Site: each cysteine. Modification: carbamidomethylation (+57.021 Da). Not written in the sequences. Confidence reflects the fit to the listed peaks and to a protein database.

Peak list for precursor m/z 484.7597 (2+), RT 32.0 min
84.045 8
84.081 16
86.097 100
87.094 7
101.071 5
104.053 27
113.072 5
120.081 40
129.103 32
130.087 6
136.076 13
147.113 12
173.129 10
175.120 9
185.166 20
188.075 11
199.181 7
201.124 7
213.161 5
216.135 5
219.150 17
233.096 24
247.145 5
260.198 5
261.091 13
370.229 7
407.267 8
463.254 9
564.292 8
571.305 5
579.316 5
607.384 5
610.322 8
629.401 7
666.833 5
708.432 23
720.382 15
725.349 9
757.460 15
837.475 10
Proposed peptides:
* METTVFLK (almost certain, 99%)
PTMs: none | Molecular formula: C44H73N9O13S | Precursor mass error: -0.0 ppm | Explained intensity: 67% | Bond coverage: 6 of 7 | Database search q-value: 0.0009 | Residues the ladder does not order: T4-V5
What each peak is:
86.097,Imm-L/I
120.081,Imm-F
129.103,y1-H2O
104.053,Imm-M
233.096,a2
708.432,y6
219.150,VF-CO internal
84.081,Imm-K-NH3
261.091,b2
147.113,y1
837.475,y7
173.129,TV-CO internal
84.045,Imm-E-H2O
407.267,y3
201.124,TV internal
130.087,y1-NH3
607.384,y5
260.198,y2
247.145,VF internal

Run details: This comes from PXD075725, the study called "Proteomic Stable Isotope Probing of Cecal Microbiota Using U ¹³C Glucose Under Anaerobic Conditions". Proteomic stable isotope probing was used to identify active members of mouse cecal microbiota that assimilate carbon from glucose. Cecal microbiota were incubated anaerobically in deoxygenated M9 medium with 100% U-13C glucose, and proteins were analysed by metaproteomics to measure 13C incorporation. Recorded for this sample: organism: mouse cecal microbiota; treatment: 100% U-13C glucose labelling; medium: deoxygenated M9 medium with 0.3 g/L sodium thioglycolate; setting: anaerobic incubation. Peptides were produced with trypsin as the protease. MS instrument: Orbitrap Fusion Lumos | fragmentation: HCD.